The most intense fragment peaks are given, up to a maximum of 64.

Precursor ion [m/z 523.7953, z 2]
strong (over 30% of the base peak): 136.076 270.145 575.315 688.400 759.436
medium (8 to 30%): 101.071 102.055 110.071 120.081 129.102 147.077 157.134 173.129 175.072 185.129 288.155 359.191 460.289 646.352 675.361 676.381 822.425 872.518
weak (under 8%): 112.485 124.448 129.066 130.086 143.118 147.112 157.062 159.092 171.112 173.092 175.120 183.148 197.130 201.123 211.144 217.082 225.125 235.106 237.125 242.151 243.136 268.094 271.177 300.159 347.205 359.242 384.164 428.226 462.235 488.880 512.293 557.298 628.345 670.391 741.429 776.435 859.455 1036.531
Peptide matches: {"SSLALDTARL": "99%"}
Mods: none | Formula: C44H79N13O16 | Theoretical neutral mass: 1045.5768 Da | Explained intensity: 62% | Backbone bonds with an ion: 6 of 9 | Protein match: Probable 2-methylcitrate dehydratase (PDH1, Q12428) | Species: Saccharomyces cerevisiae | Neutral mass: 1045.576 Da | Order not fixed by the main ion series: A8-L10
Annotated peaks:
m/z 147.077: a2
m/z 157.062: b2-H2O
m/z 157.134: internal-LA-CO
m/z 173.092: internal-TA
m/z 173.129: internal-SL-CO
m/z 175.072: b2
m/z 185.129: internal-LA
m/z 201.123: internal-SL
m/z 217.082: internal-DT
m/z 270.145: b3-H2O
m/z 271.177: y2-NH3
m/z 288.155: b3
m/z 359.191: b4
m/z 359.242: y3
m/z 460.289: y4
m/z 575.315: y5
m/z 670.391: y6-H2O
m/z 688.400: y6
m/z 741.429: y7-H2O
m/z 759.436: y7
m/z 872.518: y8

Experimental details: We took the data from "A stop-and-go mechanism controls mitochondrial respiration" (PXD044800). The biological material was derived from Saccharomyces cerevisiae. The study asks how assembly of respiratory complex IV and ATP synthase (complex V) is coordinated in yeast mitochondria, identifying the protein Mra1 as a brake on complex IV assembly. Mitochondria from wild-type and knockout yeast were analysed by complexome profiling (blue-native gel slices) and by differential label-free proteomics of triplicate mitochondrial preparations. The sample: material: mitochondria. Enzyme used for proteolysis: trypsin. Run on Orbitrap Exploris 480.